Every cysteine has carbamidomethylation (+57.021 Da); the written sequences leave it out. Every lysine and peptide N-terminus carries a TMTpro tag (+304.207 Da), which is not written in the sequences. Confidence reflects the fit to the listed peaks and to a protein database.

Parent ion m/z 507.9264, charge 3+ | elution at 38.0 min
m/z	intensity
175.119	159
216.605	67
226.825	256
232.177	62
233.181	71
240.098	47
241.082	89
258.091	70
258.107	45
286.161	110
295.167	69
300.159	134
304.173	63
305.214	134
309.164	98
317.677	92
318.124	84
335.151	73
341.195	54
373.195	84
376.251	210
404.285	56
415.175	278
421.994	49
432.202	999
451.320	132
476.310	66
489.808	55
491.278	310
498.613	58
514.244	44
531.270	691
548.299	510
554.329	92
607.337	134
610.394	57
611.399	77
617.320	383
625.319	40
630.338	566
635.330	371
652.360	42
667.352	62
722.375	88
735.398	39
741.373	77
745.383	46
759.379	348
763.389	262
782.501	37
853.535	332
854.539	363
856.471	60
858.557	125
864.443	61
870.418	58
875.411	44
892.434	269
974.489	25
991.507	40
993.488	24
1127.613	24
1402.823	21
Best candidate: ADGSQEVVPCR [very strong]
PTMs: only the fixed ones; Intensity explained: 68%; Precursor neutral mass: 1520.757 Da; Order taken from the database: none
Ion assignments:
175.119	159	y1
216.605	67	y3++
226.825	256	unknown
232.177	62	unknown
233.181	71	unknown
240.098	47	QE-H2O internal
241.082	89	unknown
258.091	70	PC internal
258.107	45	QE internal
286.161	110	unknown
295.167	69	unknown
300.159	134	unknown
304.173	63	unknown
305.214	134	whole tag
309.164	98	unknown
317.677	92	unknown
318.124	84	y2-NH3
335.151	73	y2
341.195	54	unknown
373.195	84	unknown
376.251	210	b1
404.285	56	unknown
415.175	278	y3-NH3
421.994	49	unknown
432.202	999	y3
451.320	132	unknown
476.310	66	unknown
489.808	55	unknown
491.278	310	b2
498.613	58	unknown
514.244	44	y4-NH3
531.270	691	y4
548.299	510	b3
554.329	92	unknown
607.337	134	a4
610.394	57	unknown
611.399	77	unknown
617.320	383	b4-H2O
625.319	40	unknown
630.338	566	y5
635.330	371	b4
652.360	42	unknown
667.352	62	unknown
722.375	88	unknown
735.398	39	a5
741.373	77	y6-H2O
745.383	46	b5-H2O
759.379	348	y6
763.389	262	b5
782.501	37	unknown
853.535	332	unknown
854.539	363	unknown
856.471	60	unknown
858.557	125	unknown
864.443	61	a6
870.418	58	y7-NH3
875.411	44	b6-NH3
892.434	269	b6
974.489	25	unknown
991.507	40	b7
993.488	24	unknown
1127.613	24	unknown
1402.823	21	unknown

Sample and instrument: Proteins were proteolysed with trypsin. These spectra were measured on Orbitrap Fusion Lumos.